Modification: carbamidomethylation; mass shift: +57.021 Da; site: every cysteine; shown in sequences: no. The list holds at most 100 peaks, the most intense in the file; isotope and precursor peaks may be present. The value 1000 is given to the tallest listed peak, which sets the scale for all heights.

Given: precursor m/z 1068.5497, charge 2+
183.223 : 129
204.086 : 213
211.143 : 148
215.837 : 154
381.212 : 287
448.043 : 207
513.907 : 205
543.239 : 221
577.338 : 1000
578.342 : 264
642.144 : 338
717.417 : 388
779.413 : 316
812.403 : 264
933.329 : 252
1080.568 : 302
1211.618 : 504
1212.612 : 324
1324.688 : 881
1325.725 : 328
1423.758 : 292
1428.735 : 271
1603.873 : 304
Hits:
#1 LADDQGLVLMTTVAMPVFSK: highly likely, 90%
Mods: none
Calculated mass: 2135.1006 Da
Observed mass: 2135.085 Da
Fragment ions: [(381.21, "y3"), (543.24, "b5"), (577.34, "y5"), (578.34, "y5 13C"), (779.41, "y7"), (812.40, "b8"), (1080.57, "y10"), (1211.62, "y11"), (1212.61, "y11 13C"), (1324.69, "y12"), (1423.76, "y13"), (1428.74, "b14")]

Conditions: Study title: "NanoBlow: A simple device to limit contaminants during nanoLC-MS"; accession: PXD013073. This sample is of Mus musculus origin. Recorded for this sample: material: brain tryptic digest; dose: 100 ng peptide injected. Protease used: trypsin. The instrument was Q Exactive, and the fragmentation method was HCD.